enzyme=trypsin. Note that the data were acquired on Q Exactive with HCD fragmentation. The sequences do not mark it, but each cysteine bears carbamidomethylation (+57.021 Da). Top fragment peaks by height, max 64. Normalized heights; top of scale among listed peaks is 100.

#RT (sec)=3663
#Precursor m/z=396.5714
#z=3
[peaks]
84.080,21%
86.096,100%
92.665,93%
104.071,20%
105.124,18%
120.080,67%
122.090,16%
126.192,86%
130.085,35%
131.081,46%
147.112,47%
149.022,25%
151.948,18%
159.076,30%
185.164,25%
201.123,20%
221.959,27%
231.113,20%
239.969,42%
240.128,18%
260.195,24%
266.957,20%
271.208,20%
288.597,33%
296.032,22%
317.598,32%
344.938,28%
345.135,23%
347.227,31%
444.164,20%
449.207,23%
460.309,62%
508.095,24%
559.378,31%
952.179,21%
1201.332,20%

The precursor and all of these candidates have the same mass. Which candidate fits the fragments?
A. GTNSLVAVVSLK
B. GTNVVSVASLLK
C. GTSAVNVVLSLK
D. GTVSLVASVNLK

Which one? C, GTSAVNVVLSLK.

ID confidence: secure
Fragment ions:
| m/z | ion |
|---|---|
| 84.08 | imm(K-NH3) |
| 86.10 | imm(L/I) |
| 122.09 | y2-NH3++ |
| 130.09 | y1-NH3 |
| 131.08 | a2 |
| 147.11 | y1 |
| 159.08 | b2 |
| 260.20 | y2 |
| 347.23 | y3 |
| 460.31 | y4 |
| 559.38 | y5 |